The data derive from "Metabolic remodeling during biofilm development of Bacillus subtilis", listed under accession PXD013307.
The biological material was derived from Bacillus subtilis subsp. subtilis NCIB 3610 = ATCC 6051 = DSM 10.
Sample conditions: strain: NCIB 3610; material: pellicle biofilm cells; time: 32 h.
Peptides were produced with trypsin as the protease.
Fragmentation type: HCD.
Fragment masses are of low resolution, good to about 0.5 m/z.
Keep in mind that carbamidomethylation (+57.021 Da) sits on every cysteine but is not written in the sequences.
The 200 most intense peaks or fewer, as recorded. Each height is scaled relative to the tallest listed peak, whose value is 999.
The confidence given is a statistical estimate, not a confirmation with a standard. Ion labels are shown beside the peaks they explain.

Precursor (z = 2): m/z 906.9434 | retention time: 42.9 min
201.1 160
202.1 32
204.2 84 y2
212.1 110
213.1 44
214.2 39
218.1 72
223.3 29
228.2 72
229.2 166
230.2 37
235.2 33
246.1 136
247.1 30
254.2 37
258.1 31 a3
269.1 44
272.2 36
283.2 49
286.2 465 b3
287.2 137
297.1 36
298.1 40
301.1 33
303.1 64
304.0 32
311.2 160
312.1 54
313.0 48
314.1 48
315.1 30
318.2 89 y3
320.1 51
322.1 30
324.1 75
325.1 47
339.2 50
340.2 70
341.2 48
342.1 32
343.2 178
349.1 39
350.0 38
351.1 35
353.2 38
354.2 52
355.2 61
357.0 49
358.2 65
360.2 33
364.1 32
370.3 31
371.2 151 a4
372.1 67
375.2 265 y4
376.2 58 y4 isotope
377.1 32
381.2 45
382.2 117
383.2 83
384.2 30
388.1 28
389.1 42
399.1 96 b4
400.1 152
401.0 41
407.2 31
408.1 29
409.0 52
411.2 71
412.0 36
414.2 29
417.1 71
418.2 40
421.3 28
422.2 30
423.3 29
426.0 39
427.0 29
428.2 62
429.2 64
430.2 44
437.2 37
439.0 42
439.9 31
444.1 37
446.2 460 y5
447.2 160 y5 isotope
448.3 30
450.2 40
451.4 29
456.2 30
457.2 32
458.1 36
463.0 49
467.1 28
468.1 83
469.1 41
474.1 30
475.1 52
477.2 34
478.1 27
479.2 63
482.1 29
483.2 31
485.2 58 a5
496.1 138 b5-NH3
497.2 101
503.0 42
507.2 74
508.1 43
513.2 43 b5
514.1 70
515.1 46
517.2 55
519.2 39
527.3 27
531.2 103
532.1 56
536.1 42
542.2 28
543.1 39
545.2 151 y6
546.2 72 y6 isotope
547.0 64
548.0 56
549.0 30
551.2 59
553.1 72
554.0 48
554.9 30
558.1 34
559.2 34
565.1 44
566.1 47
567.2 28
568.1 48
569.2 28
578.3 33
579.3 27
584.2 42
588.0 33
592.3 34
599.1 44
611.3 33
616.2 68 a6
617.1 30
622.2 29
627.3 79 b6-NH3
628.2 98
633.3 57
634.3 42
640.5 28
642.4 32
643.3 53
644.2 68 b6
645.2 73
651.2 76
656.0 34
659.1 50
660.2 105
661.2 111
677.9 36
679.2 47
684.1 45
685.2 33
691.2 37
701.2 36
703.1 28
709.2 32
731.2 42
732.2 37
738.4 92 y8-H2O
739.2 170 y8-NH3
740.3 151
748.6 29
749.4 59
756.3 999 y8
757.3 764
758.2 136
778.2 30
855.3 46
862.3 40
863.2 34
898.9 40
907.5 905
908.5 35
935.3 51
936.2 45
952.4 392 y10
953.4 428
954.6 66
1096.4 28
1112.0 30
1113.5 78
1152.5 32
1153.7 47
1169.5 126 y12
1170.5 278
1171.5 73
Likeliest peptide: GLDINMGCPVPNVAGNGK (99%)
Chemical formula: C75H125N23O25S2; Precursor error: +3.5 ppm; Explained intensity: 28%; Bond coverage: 11 of 17; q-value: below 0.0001; Protein's organism: Bacillus subtilis